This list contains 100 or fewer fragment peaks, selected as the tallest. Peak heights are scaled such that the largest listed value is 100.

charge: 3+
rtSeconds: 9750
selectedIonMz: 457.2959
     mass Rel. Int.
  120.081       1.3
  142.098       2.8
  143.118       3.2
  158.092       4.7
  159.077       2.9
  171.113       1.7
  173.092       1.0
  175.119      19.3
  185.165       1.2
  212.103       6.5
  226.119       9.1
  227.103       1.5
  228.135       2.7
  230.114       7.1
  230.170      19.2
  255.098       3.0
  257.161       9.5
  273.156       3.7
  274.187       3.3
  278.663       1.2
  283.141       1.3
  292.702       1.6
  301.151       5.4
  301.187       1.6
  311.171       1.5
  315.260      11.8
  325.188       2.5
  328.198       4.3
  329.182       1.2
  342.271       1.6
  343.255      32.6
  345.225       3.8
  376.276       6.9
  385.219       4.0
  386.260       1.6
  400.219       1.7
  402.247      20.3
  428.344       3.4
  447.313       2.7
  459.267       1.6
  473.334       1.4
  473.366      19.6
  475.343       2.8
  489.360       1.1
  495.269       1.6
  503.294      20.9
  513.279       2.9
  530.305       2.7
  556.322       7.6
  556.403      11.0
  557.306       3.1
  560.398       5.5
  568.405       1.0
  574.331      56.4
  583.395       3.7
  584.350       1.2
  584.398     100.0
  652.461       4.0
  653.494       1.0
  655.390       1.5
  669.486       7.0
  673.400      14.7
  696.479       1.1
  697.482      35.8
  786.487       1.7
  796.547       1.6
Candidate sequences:
1. [TMT6plex]-ILQLVATGAVR: 99%
Theoretical neutral mass: 1368.8656 Da
Explained intensity: 82%
Bond coverage: 9 of 10
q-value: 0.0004
Source protein: Glutamine--tRNA ligase (QARS1, P47897)
Species: Homo sapiens
Residues whose order the peaks leave open: L2-Q3
Peak assignments: 143.118 is internal-VA-CO | 158.092 is y1-NH3 | 159.077 is internal-TG | 171.113 is internal-VA | 173.092 is internal-AT | 175.119 is y1 | 212.103 is internal-ATG-H2O | 228.135 is internal-GAV | 230.114 is internal-ATG | 230.170 is intact tag | 257.161 is y2-NH3 | 274.187 is y2 | 278.663 is y6-H2O(2+) | 301.151 is internal-ATGA | 315.260 is a1 | 328.198 is y3-NH3 | 329.182 is internal-VATG | 343.255 is b1 | 345.225 is y3 | 385.219 is y4-NH3 | 402.247 is y4 | 428.344 is a2 | 503.294 is y5 | 556.322 is y6-H2O | 556.403 is a3 | 557.306 is y6-NH3 | 574.331 is y6 | 584.398 is b3 | 655.390 is y7-H2O | 669.486 is a4 | 673.400 is y7 | 697.482 is b4 | 786.487 is y8 | 796.547 is b5

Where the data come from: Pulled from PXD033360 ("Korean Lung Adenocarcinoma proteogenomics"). Biological source: Homo sapiens. Conditions of this sample: material: lung tissue; clinical group: never-smoker lung adenocarcinoma without EGFR or ALK alteration; extract: tryptic peptides, high-pH reversed-phase fraction, global proteome; fraction: 9. Enzyme used for proteolysis: trypsin. Instrument: Q Exactive; fragmentation: HCD.